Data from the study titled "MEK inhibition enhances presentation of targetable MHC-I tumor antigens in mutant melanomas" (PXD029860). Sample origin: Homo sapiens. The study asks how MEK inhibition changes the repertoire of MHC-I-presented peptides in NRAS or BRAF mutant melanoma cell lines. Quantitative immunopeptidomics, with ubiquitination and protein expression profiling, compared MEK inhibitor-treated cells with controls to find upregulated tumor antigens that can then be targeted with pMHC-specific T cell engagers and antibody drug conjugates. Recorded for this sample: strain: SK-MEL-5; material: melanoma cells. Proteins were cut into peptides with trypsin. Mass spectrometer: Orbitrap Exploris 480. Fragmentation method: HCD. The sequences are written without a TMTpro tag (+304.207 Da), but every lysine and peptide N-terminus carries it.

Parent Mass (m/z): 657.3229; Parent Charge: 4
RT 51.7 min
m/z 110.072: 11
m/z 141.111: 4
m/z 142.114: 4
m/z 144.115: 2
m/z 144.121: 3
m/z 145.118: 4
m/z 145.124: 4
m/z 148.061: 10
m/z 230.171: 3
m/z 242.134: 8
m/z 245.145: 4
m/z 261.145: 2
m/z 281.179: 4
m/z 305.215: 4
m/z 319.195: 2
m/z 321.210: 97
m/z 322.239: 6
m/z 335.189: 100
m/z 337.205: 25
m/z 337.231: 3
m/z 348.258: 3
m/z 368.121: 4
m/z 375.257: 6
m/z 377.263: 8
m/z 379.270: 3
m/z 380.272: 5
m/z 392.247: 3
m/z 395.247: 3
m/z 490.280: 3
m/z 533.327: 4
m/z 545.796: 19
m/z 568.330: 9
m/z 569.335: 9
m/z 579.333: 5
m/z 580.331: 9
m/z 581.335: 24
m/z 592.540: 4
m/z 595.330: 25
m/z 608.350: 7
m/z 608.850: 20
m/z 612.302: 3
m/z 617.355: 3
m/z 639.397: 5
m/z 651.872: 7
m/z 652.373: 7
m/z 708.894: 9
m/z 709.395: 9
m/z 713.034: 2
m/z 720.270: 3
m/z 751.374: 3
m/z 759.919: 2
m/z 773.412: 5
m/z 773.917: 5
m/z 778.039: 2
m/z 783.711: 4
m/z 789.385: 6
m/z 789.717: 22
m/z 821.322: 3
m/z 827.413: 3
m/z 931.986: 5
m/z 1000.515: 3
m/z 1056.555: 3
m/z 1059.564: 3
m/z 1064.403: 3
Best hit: VETRDGQVINETSQHHDDLE
Assignment confidence: 0.90
Calculated mass: 2625.2591 Da
Precursor error: +1.3 ppm
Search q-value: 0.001
Source protein: Vimentin (VIM, P08670)
Residues: 447-466
Taxon: Homo sapiens
Neutral mass: 2625.262 Da
Specificity: one end was not made by the enzyme
Labelled peaks:
110.07 → Imm-H
148.06 → y1
261.15 → y2
305.22 → whole tag
533.33 → b2
545.80 → b7²⁺
595.33 → b8²⁺
651.87 → b9²⁺
652.37 → b9²⁺+i
708.89 → b10²⁺
709.40 → b10²⁺+i
773.41 → b11²⁺
773.92 → b11²⁺+i
789.39 → b18³⁺